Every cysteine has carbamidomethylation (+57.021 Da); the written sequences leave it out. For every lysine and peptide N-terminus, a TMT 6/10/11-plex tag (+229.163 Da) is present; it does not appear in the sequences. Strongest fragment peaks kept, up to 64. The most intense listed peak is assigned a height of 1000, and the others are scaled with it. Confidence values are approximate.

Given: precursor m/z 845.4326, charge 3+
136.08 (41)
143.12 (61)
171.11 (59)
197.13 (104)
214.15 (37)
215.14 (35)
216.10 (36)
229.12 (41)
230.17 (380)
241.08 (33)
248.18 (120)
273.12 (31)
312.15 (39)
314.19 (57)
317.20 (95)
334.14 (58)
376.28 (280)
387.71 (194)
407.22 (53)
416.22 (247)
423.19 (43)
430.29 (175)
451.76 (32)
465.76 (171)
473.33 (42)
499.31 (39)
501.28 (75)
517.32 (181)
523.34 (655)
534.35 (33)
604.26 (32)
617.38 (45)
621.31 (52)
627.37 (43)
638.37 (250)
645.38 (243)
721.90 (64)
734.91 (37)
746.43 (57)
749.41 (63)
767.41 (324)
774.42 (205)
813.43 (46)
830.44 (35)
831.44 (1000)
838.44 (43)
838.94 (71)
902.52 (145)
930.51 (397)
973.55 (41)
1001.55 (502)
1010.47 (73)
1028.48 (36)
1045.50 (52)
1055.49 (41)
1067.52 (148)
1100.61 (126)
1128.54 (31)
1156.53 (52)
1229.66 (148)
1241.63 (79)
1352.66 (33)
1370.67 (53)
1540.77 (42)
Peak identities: 376.28 y1, 523.34 y2, 638.37 y3, 767.41 y4, 1045.50 y6, 317.20 b1, 430.29 b2, 517.32 b3, 645.38 b4, 774.42 b5, 831.44 b6, 930.51 b7, 1001.55 b8, 1100.61 b9, 1229.66 b10, 749.41 y4-H2O, 1028.48 y6-NH3, 1128.54 y7-CH4SO, 1241.63 y8-CH4SO, 1370.67 y9-CH4SO, 1540.77 y11-CH4SO, 499.31 b3-H2O, 627.37 b4-H2O, 813.43 b6-H2O, 617.38 a4, 746.43 a5, 902.52 a7, 973.55 a8, 143.12 int. VA-CO, 171.11 int. VA, 216.10 int. SQ, 229.12 int. VE, 136.08 imm. Y, 230.17 tag ion
Suggested sequence: SLSQEGVAVEIM(ox)DYEDFK
Confidence in the match: high
PTMs: oxidation on M12 | Formula: C106[13C]8H178N22[15N]2O38S | Calculated mass: 2533.2664 Da | Share of listed intensity explained: 74% | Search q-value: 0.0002 | Protein's organism: Homo sapiens

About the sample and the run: Sampled organism(s): Homo sapiens. Conditions of this sample: material: lung tissue; clinical group: never-smoker lung adenocarcinoma without EGFR or ALK alteration; extract: tryptic peptides, high-pH reversed-phase fraction, global proteome; fraction: 3. The enzyme used for digestion was trypsin. MS instrument: Q Exactive | fragmentation: HCD.